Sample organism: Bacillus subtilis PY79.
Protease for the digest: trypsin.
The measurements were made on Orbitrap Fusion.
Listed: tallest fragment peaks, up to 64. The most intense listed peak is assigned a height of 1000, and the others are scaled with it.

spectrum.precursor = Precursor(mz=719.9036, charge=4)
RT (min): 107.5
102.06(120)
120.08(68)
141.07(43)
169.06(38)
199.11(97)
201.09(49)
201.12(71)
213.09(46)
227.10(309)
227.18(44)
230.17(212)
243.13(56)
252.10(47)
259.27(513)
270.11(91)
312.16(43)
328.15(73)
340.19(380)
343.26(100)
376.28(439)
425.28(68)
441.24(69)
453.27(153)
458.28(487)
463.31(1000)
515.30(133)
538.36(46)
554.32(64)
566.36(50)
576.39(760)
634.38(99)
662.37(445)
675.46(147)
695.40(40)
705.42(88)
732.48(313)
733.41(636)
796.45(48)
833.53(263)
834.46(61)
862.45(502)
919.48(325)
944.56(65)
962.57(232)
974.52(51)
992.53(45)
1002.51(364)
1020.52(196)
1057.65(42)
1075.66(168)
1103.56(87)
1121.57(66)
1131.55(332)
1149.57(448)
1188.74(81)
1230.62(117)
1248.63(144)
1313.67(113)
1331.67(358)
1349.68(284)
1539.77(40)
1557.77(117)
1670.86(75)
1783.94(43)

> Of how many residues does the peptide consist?
It contains 23 residues.

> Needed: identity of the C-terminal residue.
That is lysine (K).

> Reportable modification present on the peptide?
Yes, this peptide carries a TMT 6/10/11-plex tag on the N-terminus, deamidation on N2 and a TMT 6/10/11-plex tag on K23.

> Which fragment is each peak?
102.06 E immonium | 120.08 F immonium | 199.11 int(TP) | 201.09 int(AE) | 201.12 int(VT) | 227.10 int(PE) | 227.18 int(LL) | 230.17 cleaved tag | 243.13 int(EL) | 328.15 int(TPE) | 340.19 int(PEL) | 343.26 b1 | 376.28 y1 | 441.24 int(TPEL) | 453.27 int(PELL) | 458.28 b2 | 463.31 y2 | 515.30 b3 | 566.36 int(PELLL) | 576.39 y3 | 634.38 a4 | 662.37 b4 | 675.46 y4 | 695.40 int(PELLLE) | 705.42 a5 | 732.48 y5 | 733.41 b5 | 833.53 y6 | 834.46 a6 | 862.45 b6 | 919.48 b7 | 944.56 y7-H2O | 962.57 y7 | 992.53 a8 | 1002.51 b8-H2O | 1020.52 b8 | 1057.65 y8-H2O | 1075.66 y8 | 1121.57 a9 | 1131.55 b9-H2O | 1149.57 b9 | 1188.74 y9 | 1230.62 b10-H2O | 1248.63 b10 | 1331.67 b11-H2O | 1349.68 b11 | 1557.77 b13-H2O | 1670.86 b14-H2O | 1783.94 b15-H2O

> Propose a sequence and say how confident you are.
1) (+229.16)-LN(+0.98)GFAEGTEVTPELLLETGVISK(+229.16) [very high]

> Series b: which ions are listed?
b1, b2, b3, b4, b5, b6, b7, b8, b9, b10 and b11.